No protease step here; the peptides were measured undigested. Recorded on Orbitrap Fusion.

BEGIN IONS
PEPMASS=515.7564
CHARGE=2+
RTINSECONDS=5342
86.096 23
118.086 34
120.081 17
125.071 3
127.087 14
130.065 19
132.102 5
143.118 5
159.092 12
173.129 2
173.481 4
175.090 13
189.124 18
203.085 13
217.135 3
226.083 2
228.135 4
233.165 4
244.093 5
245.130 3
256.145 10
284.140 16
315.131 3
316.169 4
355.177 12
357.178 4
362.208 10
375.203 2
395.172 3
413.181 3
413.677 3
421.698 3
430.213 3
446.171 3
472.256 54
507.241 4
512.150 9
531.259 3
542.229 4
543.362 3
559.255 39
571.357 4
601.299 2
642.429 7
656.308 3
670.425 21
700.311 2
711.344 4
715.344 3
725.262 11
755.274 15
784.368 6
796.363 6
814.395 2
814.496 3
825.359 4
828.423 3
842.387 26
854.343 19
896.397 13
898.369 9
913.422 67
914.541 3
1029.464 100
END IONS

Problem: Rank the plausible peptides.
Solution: AMLNEPWAV
Posterior probability: 0.99
Also possible: none found

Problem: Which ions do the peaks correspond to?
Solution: y1 at 118.09, y2 at 189.12, y3 at 375.20, y4 at 472.26, y5 at 601.30, y6 at 715.34, y7 at 828.42, b2 at 203.09, b3 at 316.17, b4 at 430.21, b5 at 559.26, b6 at 656.31, b7 at 842.39, b8 at 913.42, b4-NH3 at 413.18, b5-NH3 at 542.23, b7-NH3 at 825.36, b8-NH3 at 896.40, a2 at 175.09, a5 at 531.26, a7 at 814.40, p-NH3^2+ at 507.24, int NE-H2O at 226.08, int LN at 228.14, int NE at 244.09, int PW-CO at 256.15, int PW at 284.14, int PWA at 355.18, int LNE at 357.18, imm L/I at 86.10, imm W at 159.09
Further peaks fit a co-eluting peptide: RLTSLVPFV (2+), giving y3 at 362.21, b5 at 571.36, b6 at 670.43, b8 at 914.54